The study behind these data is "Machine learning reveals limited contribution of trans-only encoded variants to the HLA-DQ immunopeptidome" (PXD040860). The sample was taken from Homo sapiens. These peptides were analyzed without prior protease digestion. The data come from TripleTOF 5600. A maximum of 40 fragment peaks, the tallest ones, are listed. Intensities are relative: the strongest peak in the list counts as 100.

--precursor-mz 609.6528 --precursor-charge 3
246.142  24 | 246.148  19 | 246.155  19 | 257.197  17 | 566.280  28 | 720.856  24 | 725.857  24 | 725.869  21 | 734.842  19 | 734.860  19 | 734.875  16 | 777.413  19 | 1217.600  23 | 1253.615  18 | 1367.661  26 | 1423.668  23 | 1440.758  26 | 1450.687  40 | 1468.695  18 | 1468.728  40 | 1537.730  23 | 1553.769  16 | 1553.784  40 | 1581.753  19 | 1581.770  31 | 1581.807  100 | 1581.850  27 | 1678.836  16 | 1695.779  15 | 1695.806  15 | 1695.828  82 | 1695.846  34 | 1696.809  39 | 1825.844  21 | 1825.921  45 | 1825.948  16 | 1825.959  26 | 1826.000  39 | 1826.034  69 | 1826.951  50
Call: FPRHTNASARDNTINL
Reliability: strong
Precursor mass error: +10.0 ppm | Matched intensity: 32% | Bonds covered: 5 of 15 | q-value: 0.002 | Source protein: Actin-related protein 2/3 complex subunit 2 (ARPC2, O15144)
Fragment annotation:
y2 246.14
b13-H2O(2+) 725.86
b13(2+) 734.86
b11 1253.62
b12 1367.66
b13-H2O 1450.69
b13 1468.70
a14 1553.78
b14 1581.77
b15-NH3 1678.84
b15 1695.83
b15 isotope 1696.81